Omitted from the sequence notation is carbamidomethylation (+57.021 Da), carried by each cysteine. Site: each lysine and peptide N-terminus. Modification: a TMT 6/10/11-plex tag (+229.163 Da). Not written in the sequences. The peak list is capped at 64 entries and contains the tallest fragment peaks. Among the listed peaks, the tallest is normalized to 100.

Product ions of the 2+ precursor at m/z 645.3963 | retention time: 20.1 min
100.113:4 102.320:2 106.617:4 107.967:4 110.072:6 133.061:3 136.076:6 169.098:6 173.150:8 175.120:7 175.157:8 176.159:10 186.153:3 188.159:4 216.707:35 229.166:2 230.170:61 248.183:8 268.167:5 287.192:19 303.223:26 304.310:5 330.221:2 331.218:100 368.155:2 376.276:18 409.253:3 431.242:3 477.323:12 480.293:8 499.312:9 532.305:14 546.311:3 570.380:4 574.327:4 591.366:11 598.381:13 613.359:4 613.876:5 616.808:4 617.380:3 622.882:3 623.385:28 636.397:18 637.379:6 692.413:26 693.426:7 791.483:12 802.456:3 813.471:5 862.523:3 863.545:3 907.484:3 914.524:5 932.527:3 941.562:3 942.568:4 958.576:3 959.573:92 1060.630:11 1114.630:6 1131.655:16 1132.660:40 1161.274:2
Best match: TPAVTNTK
ID confidence: 99%
Alternative assignments: -
Formula: C51[13C]8H102N12[15N]2O17 | Monoisotopic mass: 1288.7756 Da | Mass error: +1.9 ppm | Bonds covered: 7 of 7 | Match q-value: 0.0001 | Stretches of unproven order: none
Fragment matches: b1 331.218; y7 959.573; whole tag 230.170; y4 692.413; a1 303.223; prec-H2O^2 636.397; y1 376.276; b4 598.381; y2 477.323; y5 791.483; y3 591.366; b3 499.312; y7^2 480.293; int(PA) 169.098; b6 813.471; int(PAV) 268.167; b7 914.524; a4 570.380; y6 862.523; y7-H2O 941.562

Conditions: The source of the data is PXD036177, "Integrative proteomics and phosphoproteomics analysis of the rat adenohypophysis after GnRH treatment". Species: Rattus norvegicus. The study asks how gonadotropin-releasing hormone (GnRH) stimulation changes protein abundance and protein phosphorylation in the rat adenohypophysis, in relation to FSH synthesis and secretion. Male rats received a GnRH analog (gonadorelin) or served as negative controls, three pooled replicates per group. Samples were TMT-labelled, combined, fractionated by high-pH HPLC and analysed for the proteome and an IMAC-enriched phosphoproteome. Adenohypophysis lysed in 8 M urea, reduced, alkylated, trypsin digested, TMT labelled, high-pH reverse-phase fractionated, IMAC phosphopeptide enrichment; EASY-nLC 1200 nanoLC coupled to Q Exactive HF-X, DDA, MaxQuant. Digested with trypsin. Fragmentation: HCD.